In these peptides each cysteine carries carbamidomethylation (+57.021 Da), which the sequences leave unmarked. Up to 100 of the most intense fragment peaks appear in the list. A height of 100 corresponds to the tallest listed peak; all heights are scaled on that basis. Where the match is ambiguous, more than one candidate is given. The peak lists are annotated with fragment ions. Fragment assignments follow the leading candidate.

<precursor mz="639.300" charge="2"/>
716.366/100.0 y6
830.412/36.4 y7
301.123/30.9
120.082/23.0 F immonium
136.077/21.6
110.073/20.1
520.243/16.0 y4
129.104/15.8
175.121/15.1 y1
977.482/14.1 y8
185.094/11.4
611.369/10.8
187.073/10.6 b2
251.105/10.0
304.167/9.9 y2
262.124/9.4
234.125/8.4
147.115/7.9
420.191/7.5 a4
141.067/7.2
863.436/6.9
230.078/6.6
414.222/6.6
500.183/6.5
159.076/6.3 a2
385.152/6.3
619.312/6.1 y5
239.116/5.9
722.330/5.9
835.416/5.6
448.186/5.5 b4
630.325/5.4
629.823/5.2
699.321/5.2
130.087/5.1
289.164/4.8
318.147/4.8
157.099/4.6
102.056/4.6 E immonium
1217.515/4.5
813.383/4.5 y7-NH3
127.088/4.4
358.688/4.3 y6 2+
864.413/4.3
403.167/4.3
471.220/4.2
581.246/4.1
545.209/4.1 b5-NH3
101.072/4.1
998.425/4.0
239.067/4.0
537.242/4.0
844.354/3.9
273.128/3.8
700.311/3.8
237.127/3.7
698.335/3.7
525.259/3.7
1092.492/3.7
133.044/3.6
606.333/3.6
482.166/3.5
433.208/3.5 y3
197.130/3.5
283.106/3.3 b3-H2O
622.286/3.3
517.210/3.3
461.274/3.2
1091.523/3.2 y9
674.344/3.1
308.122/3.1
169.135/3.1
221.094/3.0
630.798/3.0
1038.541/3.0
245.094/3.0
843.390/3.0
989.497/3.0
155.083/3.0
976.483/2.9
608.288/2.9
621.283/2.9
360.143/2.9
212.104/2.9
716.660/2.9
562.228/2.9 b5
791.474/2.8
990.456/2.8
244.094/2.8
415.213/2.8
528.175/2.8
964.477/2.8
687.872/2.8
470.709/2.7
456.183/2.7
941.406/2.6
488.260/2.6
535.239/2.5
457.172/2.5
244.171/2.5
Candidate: ADNFNPVSEER (99%)
Chemical formula: C53H80N16O21
Calculated mass: 1276.5684 Da
Share of listed intensity explained: 40%
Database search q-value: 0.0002
Source protein: Cation-dependent mannose-6-phosphate receptor (M6PR, P20645)
Residues: 151-161
Species: Homo sapiens
Observed mass: 1276.585 Da
Peptide ends: one end was not made by the enzyme
Stretches of unproven order: A1-D2

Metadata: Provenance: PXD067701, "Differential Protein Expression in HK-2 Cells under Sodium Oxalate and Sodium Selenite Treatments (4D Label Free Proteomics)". Taxonomy: Homo sapiens. Sample conditions: strain: HK-2; material: cells. The protease used was trypsin. Peptides were fragmented with HCD and the spectra were recorded on Q Exactive.